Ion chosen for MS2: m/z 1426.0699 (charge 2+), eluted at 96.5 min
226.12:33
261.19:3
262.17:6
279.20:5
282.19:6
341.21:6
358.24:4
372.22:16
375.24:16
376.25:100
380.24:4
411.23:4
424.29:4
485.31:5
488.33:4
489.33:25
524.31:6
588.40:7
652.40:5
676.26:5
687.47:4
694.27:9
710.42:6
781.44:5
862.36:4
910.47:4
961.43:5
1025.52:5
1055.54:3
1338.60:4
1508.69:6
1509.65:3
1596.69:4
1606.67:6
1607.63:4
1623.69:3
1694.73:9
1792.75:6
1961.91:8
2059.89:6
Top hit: SGSM[+15.9949]SLDPAVADGS[+79.9663]ES[+79.9663]ETEDSVLETR[+6.0201], probability 75% or SGSM[+15.9949]SLDPAVADGSES[+79.9663]ET[+79.9663]EDSVLETR[+6.0201], probability 5% or SGSM[+15.9949]SLDPAVADGS[+79.9663]ESET[+79.9663]EDSVLETR[+6.0201], probability 5% or other, probability 15%
Protein's organism: Homo sapiens
Measured neutral mass: 2850.125 Da
Identified fragments for the first candidate: y2+ at 282.19 | y3+ at 411.23 | y4+ at 524.31 | b7-H2O+ at 676.26 | b7+ at 694.27 | y6+ at 710.42 | b9+ at 862.36 | b10+ at 961.43 | y9+ at 1055.54 | y14-H3PO4+ at 1606.67 | y16-H3PO4+ at 1792.75 | y19-H3PO4+ at 2059.89

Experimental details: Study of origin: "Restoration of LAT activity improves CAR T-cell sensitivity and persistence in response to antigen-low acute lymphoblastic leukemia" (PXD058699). Sample origin: Homo sapiens. Conditions of this sample: strain: Jurkat (CD22BBz CAR clone) co-incubated with NALM6; material: cells; time: 15 min co-incubation; extract: phosphopeptides (TiO2 and Fe-NTA enrichment); fraction: high pH fraction 6. Proteins were cut into peptides with trypsin. Which instrument and fragmentation? Q Exactive HF-X and HCD.